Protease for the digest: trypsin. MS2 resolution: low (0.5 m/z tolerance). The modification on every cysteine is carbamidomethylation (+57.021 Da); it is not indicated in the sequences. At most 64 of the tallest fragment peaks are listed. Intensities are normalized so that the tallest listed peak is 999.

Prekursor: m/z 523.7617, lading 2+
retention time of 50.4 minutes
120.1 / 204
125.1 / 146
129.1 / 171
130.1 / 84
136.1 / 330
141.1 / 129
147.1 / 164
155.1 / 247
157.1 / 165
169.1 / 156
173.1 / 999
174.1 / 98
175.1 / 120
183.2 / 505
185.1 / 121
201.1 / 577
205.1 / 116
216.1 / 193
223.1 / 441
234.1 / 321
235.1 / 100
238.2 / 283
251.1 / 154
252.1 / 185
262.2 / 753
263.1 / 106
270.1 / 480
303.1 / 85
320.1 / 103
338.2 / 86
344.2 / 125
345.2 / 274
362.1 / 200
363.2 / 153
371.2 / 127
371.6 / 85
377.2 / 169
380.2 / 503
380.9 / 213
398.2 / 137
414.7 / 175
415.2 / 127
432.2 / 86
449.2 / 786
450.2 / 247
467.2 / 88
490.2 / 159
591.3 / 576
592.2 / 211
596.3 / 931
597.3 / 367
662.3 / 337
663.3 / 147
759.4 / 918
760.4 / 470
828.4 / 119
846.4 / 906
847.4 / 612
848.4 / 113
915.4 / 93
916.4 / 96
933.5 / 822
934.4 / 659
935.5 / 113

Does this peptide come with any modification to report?
No, there is none to report.

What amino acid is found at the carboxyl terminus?
It is lysine (K).

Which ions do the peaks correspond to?
a2 = 173.1, y5 = 596.3, y6 = 759.4, y7 = 846.4, y8 = 933.5, y4 = 449.2, y7 isotope = 847.4, b2 = 201.1, b2-H2O = 183.2, y6++ = 380.2, b3-H2O = 270.1, y6 isotope = 760.4, y5 isotope = 597.3, imm Y = 136.1, y2 = 234.1, y3-NH3 = 345.2, y4 isotope = 450.2, imm F = 120.1, y3 = 362.1, y2-H2O or y4-H2O++ = 216.1, y1-H2O = 129.1, y1 = 147.1, y3-H2O = 344.2, y7-H2O = 828.4, y8-NH3 = 916.4, y8-H2O = 915.4, y8++ = 467.2

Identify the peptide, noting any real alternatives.
LSSYFSQSK, probability 0.99

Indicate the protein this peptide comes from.
Complement component C9 (C9, P06683), residues 281 to 289.

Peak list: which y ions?
y1, y2, y3, y4, y5, y6, y7 and y8.

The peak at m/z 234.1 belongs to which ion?
The ion at m/z 234.1 is y2, corresponding to the last 2 residues (SK), charge 1+.

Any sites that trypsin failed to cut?
Count: 0.